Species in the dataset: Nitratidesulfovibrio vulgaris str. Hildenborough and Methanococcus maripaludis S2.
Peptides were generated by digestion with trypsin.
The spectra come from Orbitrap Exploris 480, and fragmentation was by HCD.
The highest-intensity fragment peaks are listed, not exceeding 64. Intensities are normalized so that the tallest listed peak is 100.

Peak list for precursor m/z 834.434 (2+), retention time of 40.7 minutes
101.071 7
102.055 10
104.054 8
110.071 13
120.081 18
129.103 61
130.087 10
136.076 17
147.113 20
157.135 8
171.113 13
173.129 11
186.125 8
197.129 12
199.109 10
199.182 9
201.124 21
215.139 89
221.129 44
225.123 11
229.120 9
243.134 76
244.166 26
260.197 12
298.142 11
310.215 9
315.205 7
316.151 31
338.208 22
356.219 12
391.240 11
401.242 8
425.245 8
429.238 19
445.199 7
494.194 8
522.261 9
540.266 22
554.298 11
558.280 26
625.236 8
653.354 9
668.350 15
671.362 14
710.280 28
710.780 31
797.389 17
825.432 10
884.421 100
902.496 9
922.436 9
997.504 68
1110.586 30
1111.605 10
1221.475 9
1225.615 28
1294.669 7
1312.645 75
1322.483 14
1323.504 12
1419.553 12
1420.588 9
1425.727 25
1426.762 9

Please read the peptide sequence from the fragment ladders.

The neutral mass of the precursor (m/z 834.434, 2+) is 1666.853 Da.

The y-ion series, read from the C-terminus, with a start of 19.018 (water plus a proton):
y1 147.113: +128.095 = K
y2 260.197: +113.084 = L/I
y3 391.240: +131.043 = M
y4 554.298: +163.058 = Y
y5 668.350: +114.052 = N
y6 797.389: +129.039 = E
y7 884.421: +87.032 = S
y8 997.504: +113.083 = L/I
y9 1110.586: +113.082 = L/I
y10 1225.615: +115.029 = D
y11 1312.645: +87.030 = S
y12 1425.727: +113.082 = L/I
Subtract the last y ion from the whole peptide (MH+): 242.13 = a mass that would fit E + L/I, or K + N

b ions: N-terminus first, starting mass one proton (1.007):
b2 243.134: +242.127 = a mass that would fit E + L/I, or K + N
b3 356.219: +113.085 = L/I
b5 558.280: +202.061 = a mass that would fit A + M, or C + V, or D + S
b6 671.362: +113.082 = L/I

Reading, N- to C-terminus: {242.127}LSDLLSENYMLK (unresolved stretches are given as masses). Any L could be I.

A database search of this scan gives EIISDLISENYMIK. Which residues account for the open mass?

EI accounts for the 242.127 gap (calc. 242.127).
The peptide's calculated mass is 1666.849 Da.

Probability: 99%
Ion assignments: 147.113 is y1, 260.197 is y2, 391.240 is y3, 554.298 is y4, 668.350 is y5, 797.389 is y6, 884.421 is y7, 997.504 is y8, 1110.586 is y9, 1225.615 is y10, 1312.645 is y11, 1425.727 is y12, 243.134 is b2, 356.219 is b3, 558.280 is b5, 671.362 is b6, 129.103 is y1-H2O, 130.087 is y1-NH3, 225.123 is b2-H2O, 338.208 is b3-H2O, 425.245 is b4-H2O, 540.266 is b5-H2O, 653.354 is b6-H2O, 102.055 is a1, 215.139 is a2, 825.432 is precursor-H2O(2+), 173.129 is int. IS-CO, 201.124 is int. IS, 229.120 is int. DL, 298.142 is int. ISD-H2O, 316.151 is int. ISD, 429.238 is int. IISD, 104.054 is imm(M), 136.076 is imm(Y)